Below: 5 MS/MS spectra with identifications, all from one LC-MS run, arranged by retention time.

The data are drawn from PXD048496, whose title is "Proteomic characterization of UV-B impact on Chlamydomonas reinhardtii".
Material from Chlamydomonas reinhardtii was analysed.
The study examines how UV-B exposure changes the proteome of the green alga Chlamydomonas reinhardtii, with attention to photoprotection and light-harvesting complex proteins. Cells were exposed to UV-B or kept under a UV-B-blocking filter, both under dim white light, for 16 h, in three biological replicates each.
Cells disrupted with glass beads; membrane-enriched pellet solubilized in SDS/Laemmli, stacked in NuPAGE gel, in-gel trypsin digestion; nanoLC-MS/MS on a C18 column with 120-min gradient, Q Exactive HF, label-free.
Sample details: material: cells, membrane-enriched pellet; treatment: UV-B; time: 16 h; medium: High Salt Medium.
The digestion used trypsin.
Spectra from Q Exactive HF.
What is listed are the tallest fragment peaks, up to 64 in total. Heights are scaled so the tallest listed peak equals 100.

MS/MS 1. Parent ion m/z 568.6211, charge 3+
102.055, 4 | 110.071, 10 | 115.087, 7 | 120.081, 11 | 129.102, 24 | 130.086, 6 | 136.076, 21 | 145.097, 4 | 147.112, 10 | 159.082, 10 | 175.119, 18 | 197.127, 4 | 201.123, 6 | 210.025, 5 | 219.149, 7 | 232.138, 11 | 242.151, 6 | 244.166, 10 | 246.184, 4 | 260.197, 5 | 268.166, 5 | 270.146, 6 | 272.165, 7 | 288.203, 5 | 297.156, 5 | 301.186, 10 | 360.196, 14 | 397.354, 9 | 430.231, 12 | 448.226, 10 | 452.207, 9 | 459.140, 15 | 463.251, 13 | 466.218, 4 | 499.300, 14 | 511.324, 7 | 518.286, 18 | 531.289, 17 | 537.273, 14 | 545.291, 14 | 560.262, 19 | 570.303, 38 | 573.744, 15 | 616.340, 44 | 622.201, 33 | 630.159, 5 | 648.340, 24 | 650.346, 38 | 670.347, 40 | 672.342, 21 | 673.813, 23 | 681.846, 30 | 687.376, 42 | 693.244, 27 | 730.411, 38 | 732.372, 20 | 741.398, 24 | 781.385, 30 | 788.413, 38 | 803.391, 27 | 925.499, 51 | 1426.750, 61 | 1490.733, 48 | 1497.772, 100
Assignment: AAAQSRPNM[Oxidation]LFAEGPK (prob. 0.99)
Formula: C73H118N22O23S; Calculated mass: 1702.8461 Da; Matched intensity: 32%; Taxon: Chlamydomonas reinhardtii; Stretches of unproven order: S5-L10, F11-A12
Peak assignments: {"1497.772": "y(14)-CH4SO", "1426.750": "y(13)-CH4SO", "1490.733": "y(13)", "781.385": "y(14)++", "681.846": "y(12)++", "648.340": "y(6)", "129.102": "y(1)-H2O", "430.231": "y(4)", "120.081": "Imm-F", "301.186": "y(3)", "147.112": "y(1)", "244.166": "y(2)", "115.087": "a(2)", "130.086": "y(1)-NH3", "102.055": "Imm-E"}

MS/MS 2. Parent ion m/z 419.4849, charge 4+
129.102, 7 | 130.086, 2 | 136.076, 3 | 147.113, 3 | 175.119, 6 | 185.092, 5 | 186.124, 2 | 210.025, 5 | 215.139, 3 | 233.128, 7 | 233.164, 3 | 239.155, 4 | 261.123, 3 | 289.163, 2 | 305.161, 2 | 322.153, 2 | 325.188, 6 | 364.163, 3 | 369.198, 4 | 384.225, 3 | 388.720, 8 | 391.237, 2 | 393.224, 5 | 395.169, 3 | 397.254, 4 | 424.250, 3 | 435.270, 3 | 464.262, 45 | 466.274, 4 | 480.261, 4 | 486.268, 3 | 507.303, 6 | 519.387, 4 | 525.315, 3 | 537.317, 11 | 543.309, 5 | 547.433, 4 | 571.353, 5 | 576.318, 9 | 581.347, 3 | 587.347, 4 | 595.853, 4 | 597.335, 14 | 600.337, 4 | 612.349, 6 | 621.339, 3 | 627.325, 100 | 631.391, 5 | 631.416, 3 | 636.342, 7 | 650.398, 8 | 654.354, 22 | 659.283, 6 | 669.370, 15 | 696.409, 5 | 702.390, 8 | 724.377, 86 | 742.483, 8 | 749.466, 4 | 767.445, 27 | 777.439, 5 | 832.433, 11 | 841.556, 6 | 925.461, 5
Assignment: DPSGKPINVLEQHIK (prob. 0.90)
Formula: C74H123N21O23; Calculated mass: 1673.9101 Da; Matched intensity: 16%; Taxon: Chlamydomonas reinhardtii; Stretches of unproven order: D1-K5, P6-V9, H13-I14
Peak assignments: {"767.445": "y(6)", "654.354": "y(5)", "636.342": "y(5)-H2O", "129.102": "y(1)-H2O", "507.303": "y(4)-H2O", "185.092": "a(2)", "397.254": "y(3)", "595.853": "y(10)++", "525.315": "y(4)", "147.113": "y(1)", "384.225": "y(6)++", "130.086": "y(1)-NH3"}

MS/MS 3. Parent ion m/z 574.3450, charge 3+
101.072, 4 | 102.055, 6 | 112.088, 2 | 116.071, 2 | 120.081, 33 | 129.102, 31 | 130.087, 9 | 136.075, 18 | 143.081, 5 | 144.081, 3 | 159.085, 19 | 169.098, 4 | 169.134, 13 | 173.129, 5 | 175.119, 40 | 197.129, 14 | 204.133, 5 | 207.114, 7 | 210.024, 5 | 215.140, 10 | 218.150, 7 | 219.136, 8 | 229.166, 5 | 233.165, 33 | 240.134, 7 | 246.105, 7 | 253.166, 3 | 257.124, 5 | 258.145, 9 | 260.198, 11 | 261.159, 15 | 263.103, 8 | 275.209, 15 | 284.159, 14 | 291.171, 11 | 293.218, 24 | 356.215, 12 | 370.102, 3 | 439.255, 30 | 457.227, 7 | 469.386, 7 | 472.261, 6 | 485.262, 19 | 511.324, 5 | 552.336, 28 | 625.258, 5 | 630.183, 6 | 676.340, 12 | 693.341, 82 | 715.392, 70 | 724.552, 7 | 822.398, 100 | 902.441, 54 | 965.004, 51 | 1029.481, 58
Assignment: PVIEIIVNKPLDDKK (prob. 0.90)
Formula: C79H137N19O23; Calculated mass: 1720.0135 Da; Matched intensity: 22%; Taxon: Chlamydomonas reinhardtii; Stretches of unproven order: P1-V2, I3-E4, I6-K9, P10-D13
Peak assignments: {"715.392": "y(6)", "129.102": "y(1)-H2O", "439.255": "b(4)", "552.336": "b(5)", "275.209": "y(2)", "197.129": "b(2)", "169.134": "a(2)", "130.087": "y(1)-NH3", "102.055": "Imm-E"}

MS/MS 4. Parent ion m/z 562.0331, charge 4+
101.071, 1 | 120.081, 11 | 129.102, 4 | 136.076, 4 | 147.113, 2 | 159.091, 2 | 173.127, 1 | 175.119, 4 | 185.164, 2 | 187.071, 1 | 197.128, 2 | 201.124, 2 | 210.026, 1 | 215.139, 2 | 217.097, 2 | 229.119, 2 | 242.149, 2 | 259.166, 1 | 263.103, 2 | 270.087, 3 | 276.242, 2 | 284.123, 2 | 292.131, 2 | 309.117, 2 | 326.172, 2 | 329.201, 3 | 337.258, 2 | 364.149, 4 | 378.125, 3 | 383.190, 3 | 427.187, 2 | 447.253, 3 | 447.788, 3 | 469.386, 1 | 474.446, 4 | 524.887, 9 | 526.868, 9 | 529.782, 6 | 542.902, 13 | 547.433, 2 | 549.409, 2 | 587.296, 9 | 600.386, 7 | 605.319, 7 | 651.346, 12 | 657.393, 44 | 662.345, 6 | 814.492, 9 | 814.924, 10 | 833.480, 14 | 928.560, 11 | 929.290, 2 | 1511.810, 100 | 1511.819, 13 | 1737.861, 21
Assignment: FDDLQDPLKDEDVAEALRR (prob. 0.90)
Formula: C96H153N27O35; Calculated mass: 2244.1022 Da; Matched intensity: 24%; Taxon: Chlamydomonas reinhardtii; Stretches of unproven order: F1-D2, L4-D6, P7-L8, E11-D12, V13-R18
Peak assignments: {"1737.861": "y(15)-NH3", "1511.819": "y(13)", "651.346": "y(11)++", "120.081": "Imm-F", "587.296": "y(10)++", "814.492": "y(7)", "529.782": "y(9)++", "175.119": "y(1)", "378.125": "b(3)", "326.172": "internal DPL", "263.103": "b(2)", "101.071": "Imm-Q"}

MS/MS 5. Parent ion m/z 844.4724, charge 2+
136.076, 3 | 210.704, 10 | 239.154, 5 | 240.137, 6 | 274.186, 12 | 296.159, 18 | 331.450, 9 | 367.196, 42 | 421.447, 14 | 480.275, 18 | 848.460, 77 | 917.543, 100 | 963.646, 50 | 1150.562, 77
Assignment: [Gln->pyro-Glu]-QLAALQYPYLVAQVK (prob. 0.90)
Formula: C81H126N18O21; Calculated mass: 1686.9345 Da; Matched intensity: 41%; Taxon: Chlamydomonas reinhardtii; Stretches of unproven order: Q1-A3, Q6-Y7, P8-K15
Peak assignments: {"917.543": "y(8)", "367.196": "b(4)", "296.159": "b(3)", "480.275": "b(5)", "136.076": "Imm-Y"}